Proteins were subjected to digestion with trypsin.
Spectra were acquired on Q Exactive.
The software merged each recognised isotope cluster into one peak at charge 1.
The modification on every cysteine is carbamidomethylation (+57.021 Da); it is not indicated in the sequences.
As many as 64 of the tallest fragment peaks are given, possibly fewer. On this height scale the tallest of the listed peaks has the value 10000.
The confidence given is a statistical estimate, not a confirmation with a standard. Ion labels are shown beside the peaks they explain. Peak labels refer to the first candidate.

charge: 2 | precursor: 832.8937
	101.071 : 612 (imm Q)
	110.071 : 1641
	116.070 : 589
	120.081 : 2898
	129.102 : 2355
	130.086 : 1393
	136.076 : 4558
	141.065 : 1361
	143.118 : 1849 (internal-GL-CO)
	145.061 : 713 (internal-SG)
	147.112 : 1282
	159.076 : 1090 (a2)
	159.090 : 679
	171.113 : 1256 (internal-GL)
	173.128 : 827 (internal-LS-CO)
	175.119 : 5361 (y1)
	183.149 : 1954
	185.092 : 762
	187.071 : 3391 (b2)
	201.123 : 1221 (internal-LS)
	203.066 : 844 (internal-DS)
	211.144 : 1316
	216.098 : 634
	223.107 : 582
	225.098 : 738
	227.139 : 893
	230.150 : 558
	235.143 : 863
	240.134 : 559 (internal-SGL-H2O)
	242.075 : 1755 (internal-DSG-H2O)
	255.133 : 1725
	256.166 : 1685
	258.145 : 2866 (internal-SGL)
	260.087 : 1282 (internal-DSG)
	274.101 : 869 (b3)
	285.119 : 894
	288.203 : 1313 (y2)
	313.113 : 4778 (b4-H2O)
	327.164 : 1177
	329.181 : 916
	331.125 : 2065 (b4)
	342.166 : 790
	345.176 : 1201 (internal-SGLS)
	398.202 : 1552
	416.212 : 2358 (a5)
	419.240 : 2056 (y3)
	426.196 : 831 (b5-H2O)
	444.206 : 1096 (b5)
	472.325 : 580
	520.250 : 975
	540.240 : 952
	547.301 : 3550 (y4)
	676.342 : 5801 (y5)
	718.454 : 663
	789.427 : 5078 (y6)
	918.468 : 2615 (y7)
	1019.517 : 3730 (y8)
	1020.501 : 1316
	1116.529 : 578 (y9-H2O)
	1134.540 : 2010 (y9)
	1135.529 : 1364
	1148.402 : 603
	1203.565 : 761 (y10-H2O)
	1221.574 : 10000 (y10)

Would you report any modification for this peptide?
No modifications to list.

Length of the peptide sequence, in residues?
15 residues long.

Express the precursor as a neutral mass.
That works out to 1663.773 Da: (m/z − 1.00728) × 2.

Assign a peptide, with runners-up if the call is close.
- ADSGLSDTEIEQMIR - 99%